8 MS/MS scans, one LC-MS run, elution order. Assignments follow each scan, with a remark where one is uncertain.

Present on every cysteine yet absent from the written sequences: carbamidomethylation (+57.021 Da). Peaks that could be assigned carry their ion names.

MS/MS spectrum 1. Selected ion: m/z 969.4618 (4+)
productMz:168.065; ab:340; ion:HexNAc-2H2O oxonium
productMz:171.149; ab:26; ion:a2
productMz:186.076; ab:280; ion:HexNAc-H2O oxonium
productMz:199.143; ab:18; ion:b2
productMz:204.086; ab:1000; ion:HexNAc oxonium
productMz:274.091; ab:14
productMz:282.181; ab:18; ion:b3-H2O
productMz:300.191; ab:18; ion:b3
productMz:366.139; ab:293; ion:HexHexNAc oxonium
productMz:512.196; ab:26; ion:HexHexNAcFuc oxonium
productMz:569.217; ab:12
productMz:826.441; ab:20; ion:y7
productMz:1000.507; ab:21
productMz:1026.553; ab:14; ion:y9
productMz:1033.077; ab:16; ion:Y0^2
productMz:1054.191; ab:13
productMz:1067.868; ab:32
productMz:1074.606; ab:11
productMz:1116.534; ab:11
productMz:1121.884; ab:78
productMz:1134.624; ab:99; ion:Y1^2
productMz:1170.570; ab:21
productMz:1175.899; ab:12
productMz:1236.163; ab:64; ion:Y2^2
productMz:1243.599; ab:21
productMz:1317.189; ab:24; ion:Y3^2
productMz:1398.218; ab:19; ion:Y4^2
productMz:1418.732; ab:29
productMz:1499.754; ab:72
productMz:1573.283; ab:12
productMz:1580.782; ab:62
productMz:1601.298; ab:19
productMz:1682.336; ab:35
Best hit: VVTVAALGTN[+1809.6661]ISIHKDEIGK
Probability: 90%

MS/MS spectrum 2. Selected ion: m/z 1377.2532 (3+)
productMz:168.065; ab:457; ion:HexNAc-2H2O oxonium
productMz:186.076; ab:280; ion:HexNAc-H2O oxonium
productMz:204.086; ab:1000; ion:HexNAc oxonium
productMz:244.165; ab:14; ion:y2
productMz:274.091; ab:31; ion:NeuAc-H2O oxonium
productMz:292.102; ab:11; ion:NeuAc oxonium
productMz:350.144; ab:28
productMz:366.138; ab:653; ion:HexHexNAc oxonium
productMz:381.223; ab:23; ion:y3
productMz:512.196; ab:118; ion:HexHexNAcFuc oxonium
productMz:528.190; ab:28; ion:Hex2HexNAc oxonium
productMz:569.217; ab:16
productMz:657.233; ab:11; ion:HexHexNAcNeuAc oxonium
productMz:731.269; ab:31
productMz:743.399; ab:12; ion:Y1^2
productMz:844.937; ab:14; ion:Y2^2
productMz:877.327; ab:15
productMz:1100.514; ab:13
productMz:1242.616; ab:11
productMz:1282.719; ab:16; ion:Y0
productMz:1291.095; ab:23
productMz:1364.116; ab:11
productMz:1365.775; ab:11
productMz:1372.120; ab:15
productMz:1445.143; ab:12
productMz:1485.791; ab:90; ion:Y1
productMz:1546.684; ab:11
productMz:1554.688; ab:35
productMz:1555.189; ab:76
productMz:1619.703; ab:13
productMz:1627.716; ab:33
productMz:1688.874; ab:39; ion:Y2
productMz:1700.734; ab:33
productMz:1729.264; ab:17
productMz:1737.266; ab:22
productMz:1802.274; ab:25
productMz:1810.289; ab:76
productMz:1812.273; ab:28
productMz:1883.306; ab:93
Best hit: AEFN[+2845.0051]ITLIHPK isolated at M+2
Probability: 90%

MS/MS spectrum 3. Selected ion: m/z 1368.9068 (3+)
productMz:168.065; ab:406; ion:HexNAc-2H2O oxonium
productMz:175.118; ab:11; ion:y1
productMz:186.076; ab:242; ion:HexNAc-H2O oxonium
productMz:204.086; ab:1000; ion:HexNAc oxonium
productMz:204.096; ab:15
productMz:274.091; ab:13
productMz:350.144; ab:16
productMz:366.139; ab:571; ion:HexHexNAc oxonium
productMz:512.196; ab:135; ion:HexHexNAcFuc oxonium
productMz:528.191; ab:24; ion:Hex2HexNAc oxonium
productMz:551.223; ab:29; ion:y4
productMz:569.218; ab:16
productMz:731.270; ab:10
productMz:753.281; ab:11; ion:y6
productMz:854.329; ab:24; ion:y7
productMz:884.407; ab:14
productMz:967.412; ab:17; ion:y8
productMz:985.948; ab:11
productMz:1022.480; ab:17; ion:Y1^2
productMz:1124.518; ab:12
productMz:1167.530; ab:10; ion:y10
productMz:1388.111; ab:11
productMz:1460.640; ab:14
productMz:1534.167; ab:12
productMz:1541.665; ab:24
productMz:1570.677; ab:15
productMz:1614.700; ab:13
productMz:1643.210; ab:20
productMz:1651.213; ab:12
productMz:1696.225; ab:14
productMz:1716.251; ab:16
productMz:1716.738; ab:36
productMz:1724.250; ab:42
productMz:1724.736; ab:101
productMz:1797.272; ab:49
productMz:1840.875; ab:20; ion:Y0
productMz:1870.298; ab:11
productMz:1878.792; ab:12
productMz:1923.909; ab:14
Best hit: YLPVNSSLLTSDCSER with an N-glycan of about 2264 Da, composition not settled
Probability: 90%

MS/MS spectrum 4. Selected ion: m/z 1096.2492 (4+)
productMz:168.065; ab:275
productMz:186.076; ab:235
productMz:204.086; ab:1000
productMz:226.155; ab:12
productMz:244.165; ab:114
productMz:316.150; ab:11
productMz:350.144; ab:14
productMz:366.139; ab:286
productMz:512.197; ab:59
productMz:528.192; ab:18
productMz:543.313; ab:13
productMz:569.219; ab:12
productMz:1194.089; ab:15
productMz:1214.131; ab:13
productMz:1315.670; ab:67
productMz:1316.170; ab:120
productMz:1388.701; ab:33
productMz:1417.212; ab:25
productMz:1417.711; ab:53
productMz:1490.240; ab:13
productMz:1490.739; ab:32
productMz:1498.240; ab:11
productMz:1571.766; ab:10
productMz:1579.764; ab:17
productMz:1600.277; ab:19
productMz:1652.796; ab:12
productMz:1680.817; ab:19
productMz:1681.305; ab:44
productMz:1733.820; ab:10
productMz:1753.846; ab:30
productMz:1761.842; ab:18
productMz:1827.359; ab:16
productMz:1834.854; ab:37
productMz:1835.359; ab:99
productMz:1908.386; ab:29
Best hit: no reliable match

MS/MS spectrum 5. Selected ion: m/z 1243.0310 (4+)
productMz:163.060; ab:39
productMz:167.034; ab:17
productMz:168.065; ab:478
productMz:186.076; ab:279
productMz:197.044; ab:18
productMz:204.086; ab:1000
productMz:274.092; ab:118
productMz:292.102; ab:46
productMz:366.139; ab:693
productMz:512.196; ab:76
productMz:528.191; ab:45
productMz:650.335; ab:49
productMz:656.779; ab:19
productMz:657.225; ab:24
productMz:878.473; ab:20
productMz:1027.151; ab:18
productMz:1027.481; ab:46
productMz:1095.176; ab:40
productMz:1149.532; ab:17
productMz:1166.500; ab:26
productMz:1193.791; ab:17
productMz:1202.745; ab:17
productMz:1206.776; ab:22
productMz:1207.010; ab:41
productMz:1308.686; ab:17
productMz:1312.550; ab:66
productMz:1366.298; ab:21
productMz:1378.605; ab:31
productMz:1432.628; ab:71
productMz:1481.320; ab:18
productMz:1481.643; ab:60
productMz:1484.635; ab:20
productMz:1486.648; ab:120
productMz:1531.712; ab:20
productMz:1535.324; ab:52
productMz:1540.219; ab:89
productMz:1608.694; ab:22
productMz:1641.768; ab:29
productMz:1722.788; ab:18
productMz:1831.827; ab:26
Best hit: unassigned

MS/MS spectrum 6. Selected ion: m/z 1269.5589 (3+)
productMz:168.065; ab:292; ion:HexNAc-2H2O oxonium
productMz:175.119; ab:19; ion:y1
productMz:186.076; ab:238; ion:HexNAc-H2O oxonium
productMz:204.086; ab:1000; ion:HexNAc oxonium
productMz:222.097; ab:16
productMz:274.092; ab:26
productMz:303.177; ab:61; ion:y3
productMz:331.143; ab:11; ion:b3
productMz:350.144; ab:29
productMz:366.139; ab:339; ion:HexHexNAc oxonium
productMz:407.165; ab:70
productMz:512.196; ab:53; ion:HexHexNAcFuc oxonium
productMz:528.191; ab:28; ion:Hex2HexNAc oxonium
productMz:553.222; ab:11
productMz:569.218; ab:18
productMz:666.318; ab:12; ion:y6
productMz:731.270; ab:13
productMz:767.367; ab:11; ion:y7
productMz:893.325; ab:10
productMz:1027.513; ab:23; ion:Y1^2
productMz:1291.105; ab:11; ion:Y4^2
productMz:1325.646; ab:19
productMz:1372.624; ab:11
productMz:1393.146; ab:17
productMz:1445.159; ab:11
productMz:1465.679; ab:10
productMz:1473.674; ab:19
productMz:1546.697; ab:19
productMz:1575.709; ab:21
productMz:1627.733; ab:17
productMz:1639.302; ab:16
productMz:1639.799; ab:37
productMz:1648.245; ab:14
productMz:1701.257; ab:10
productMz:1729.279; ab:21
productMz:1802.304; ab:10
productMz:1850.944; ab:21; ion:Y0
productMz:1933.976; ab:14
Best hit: GLCVLSVGANLTTFDGAR carrying about 1956 Da of N-glycan of unsettled composition
Probability: 90%

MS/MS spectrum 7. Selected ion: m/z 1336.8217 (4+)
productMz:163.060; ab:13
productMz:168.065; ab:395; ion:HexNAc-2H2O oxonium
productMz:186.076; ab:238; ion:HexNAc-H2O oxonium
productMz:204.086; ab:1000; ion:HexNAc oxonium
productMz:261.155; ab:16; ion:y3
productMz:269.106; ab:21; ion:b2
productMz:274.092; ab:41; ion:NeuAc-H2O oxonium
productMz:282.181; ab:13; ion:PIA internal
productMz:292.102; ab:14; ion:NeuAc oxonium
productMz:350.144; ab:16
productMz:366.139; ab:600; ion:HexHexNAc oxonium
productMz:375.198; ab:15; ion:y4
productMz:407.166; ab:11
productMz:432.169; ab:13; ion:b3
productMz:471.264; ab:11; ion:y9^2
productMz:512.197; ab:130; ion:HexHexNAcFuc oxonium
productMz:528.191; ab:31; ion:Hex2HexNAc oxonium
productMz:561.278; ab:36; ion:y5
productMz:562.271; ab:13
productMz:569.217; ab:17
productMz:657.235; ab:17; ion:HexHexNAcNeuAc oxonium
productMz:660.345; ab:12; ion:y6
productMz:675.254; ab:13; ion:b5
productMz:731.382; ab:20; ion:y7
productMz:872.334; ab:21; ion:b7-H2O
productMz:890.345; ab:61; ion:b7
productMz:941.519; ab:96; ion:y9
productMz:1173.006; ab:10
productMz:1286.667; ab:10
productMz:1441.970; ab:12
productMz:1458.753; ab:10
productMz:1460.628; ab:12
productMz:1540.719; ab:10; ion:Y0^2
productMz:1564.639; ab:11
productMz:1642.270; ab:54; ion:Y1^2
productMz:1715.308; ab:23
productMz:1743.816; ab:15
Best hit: MHYDQSQPPYYN[+2262.8143]VTAMNVPIAVWNGGK isolated at M+1
Probability: 90%

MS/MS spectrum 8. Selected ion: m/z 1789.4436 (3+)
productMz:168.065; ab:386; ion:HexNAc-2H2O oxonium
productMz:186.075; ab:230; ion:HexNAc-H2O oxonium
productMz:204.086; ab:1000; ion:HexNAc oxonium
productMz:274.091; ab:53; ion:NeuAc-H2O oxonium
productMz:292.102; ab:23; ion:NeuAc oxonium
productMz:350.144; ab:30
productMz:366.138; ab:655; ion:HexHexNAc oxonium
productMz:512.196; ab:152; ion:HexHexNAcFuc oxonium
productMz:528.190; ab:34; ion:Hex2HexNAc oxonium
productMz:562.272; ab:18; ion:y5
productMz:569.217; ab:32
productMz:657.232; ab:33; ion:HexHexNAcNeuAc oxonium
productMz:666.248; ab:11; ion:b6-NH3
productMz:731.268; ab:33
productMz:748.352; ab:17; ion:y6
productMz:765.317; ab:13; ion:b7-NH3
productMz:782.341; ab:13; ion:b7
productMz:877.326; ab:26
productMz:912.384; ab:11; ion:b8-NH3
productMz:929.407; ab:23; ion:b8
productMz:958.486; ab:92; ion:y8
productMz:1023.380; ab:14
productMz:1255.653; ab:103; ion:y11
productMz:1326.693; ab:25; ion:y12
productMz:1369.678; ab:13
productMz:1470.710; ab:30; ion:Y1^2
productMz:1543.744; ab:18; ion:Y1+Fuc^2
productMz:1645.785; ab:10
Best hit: NPNNDQVFPN[+2627.9465]GTLAPSIPIWGGSWR isolated at M+1
Probability: 90%

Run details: Protease for the digest: trypsin. The experiment used HCD for fragmentation.